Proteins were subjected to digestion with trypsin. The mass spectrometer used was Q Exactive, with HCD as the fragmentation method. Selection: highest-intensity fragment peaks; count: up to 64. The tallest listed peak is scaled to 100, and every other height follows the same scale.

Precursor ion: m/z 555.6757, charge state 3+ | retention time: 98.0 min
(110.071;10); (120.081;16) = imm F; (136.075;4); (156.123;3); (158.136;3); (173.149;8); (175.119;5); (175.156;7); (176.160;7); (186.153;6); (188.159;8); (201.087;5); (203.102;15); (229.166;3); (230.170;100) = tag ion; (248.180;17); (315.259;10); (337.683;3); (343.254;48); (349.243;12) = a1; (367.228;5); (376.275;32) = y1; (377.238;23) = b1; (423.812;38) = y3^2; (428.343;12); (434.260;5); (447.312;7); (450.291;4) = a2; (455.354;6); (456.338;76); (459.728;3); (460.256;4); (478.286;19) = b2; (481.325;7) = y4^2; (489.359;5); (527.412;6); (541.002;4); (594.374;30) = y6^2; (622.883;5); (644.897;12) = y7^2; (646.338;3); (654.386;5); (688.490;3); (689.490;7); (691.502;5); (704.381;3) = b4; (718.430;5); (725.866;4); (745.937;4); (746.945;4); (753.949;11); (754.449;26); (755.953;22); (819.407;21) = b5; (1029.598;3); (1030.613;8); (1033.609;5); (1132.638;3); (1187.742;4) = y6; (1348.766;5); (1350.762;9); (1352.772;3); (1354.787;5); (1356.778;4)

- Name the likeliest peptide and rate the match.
  [TMT6plex]-FTPEDLK[TMT6plex]K[TMT6plex] (confidence 0.98)